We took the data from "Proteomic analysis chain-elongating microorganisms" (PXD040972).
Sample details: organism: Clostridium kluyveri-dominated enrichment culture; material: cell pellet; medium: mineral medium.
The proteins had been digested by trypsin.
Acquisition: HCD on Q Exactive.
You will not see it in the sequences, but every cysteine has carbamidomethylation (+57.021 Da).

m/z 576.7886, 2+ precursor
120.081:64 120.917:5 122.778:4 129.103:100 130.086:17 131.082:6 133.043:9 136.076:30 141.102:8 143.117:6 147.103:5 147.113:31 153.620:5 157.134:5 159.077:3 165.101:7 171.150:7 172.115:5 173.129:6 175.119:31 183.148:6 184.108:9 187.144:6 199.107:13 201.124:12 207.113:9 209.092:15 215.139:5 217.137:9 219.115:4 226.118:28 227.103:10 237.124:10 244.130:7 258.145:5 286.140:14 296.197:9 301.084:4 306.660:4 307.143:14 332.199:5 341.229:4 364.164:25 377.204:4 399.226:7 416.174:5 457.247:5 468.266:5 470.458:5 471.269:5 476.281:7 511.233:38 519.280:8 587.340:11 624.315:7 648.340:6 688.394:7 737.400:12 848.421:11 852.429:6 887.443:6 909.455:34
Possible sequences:
1. DKGDLIFGCK (0.99)
Mods: only the fixed ones; Molecular formula: C50H81N13O16S; Calculated monoisotopic mass: 1151.5645 Da; Bond coverage: 9 of 9; Neutral mass: 1151.563 Da; Order not fixed by the main ion series: none
Matched peaks: y1 147.11, y2 307.14, y3 364.16, y4 511.23, y5 624.32, y6 737.40, y7 852.43, y8 909.46, y9^2+ 519.28, b2 244.13, b4 416.17, y1-18 129.10, y1-17 130.09, b2-18 226.12, b2-17 227.10, internal GDL 286.14, internal GDLI 399.23, imm(F) 120.08, imm(C(cam)) 133.04